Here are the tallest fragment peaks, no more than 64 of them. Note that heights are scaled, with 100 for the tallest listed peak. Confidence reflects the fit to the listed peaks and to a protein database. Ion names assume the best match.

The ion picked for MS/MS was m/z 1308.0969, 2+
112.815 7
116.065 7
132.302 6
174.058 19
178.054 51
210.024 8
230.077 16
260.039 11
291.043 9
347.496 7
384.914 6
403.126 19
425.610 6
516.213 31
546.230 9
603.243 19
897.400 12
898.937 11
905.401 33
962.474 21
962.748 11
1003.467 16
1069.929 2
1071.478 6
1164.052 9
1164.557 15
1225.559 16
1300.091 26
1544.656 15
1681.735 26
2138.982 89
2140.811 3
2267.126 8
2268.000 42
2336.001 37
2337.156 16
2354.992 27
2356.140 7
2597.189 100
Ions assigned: {"b(1)+": 174.058, "internal DN": 230.077, "b(3)+": 403.126, "b(4)+": 516.213, "b(5)+": 603.243, "y(15)++": 898.937, "b(15)++": 905.401, "b(17)-H2O++": 1003.467, "y(9)+": 1071.478, "y(20)++": 1164.052, "y(20)++ isotope": 1164.557, "b(21)-H2O++": 1225.559, "b(14)+": 1681.735, "b(18)+": 2138.982, "b(19)+": 2268.000, "b(20)+": 2354.992}
Top candidate: (ac)-MDNLSSEEIQQRAHQITDESLE 99%
Mods: acetylation on the N-terminus | Chemical formula: C106H171N31O44S | Share of listed intensity explained: 50% | Bonds covered: 12 of 21 | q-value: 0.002 | Protein: Synaptosomal-associated protein 23 (SNAP23, O00161) | Location: 1-22 | Observed mass: 2614.179 Da | Residues whose order the peaks leave open: S6-E7, E8-A13, I16-D18, L21-E22

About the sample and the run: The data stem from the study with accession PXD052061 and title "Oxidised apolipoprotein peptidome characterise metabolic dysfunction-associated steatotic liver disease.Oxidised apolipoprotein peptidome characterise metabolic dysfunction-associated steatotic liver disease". The sample was obtained from Homo sapiens. The sample: material: serum. The analysis was done without digesting the sample with a protease. The experiment used Q Exactive as its mass spectrometer.